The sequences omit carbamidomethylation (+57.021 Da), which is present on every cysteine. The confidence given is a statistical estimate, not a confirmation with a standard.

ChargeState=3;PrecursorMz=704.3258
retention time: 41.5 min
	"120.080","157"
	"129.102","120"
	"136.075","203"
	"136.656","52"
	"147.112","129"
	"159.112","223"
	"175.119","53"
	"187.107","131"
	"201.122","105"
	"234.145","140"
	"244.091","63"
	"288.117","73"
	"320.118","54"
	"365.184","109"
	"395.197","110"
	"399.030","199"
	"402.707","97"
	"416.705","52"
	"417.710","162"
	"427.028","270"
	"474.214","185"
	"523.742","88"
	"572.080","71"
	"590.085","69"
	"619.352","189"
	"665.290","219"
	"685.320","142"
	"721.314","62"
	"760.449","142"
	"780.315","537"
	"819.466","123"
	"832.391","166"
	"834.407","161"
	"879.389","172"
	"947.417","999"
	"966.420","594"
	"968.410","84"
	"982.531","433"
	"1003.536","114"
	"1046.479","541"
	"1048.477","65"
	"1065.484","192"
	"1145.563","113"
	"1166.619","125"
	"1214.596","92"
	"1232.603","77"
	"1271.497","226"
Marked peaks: 120.080 is imm(F) | 129.102 is y1-H2O | 147.112 is y1 | 159.112 is internal VS-CO | 187.107 is internal VS | 201.122 is a2 | 234.145 is y2 | 244.091 is internal NE | 365.184 is y3 | 416.705 is b7(2+) | 474.214 is b8(2+) | 523.742 is b9(2+) | 665.290 is y6 | 685.320 is b6 | 780.315 is y7 | 832.391 is b7 | 879.389 is y8 | 947.417 is b8 | 966.420 is y9 | 1046.479 is b9 | 1048.477 is y10-NH3 | 1065.484 is y10 | 1145.563 is b10 | 1214.596 is b11-H2O | 1232.603 is b11
Candidates, best first:
1) DLRNEGFDVVSVDGDQMSK: very strong
Modifications: none
Formula: C87H139N25O34S
Error: -3.8 ppm
Share of listed intensity explained: 64%
Backbone bonds with an ion: 11 of 18
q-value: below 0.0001
Precursor neutral mass: 2109.956 Da

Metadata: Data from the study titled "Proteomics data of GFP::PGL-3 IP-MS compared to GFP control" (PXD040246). Sample origin: Caenorhabditis elegans. Peptides were generated by digestion with trypsin. These are HCD spectra acquired on Orbitrap Exploris 480.